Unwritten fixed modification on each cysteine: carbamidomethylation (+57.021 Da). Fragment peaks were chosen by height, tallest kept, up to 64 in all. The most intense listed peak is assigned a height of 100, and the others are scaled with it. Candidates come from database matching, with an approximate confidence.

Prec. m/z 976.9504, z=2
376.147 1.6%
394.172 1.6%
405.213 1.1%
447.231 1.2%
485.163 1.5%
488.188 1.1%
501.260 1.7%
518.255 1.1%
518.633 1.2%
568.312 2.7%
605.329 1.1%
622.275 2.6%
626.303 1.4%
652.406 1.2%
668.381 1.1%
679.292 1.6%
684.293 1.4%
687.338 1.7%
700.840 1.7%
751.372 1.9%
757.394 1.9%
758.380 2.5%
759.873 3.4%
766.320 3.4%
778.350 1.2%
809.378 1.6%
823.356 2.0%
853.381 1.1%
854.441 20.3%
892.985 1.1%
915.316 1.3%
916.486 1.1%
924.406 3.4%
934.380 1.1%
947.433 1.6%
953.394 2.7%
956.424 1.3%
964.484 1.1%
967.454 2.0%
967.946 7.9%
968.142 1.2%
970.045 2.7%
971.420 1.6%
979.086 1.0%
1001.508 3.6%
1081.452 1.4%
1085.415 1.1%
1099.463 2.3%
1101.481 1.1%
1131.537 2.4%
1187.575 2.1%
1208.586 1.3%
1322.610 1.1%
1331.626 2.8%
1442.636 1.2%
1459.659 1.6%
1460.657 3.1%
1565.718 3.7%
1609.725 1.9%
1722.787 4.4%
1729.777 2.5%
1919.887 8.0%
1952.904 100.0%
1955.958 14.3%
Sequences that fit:
1) ETYVEGSGEFPPAGDEIR, probability 0.99
Formula: C85H125N21O32; Calculated monoisotopic mass: 1951.8800 Da; Precursor error: +3.2 ppm; Intensity explained: 64%; Bonds covered: 9 of 17; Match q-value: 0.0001; Neutral mass: 1951.886 Da; Stretches of unproven order: E1-T2, Y3-V4, P12-R18
Peak identities:
376.147 b3-H2O+
501.260 y9++
622.275 b5+
679.292 b6+
757.394 y7+
766.320 b7+
823.356 b8+
853.381 y16-NH3++
854.441 y8+
934.380 b9-H2O+
967.946 precursor-H2O++
1001.508 y9+
1081.452 b10-H2O+
1099.463 b10+
1187.575 y11+
1331.626 y13+
1442.636 y14-H2O+
1460.657 y14+
1722.787 y16+
1952.904 precursor+

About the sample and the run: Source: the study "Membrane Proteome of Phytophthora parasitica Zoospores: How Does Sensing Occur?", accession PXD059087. The biological source of the sample is Phytophthora nicotianae. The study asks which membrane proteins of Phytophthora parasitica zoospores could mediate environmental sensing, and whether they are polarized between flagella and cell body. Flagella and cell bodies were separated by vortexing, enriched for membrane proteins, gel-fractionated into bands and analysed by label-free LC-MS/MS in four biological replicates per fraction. Experimental condition: material: zoospore flagella membrane fraction; time: zoospore stage; medium: V8 liquid medium, then 2% water agar for 7 days, zoospores released in water; extract: membrane-enriched (Mem-PER), SDS-PAGE gel band in-gel tryptic digest. Proteins were subjected to digestion with trypsin. Instrument | timsTOF Pro.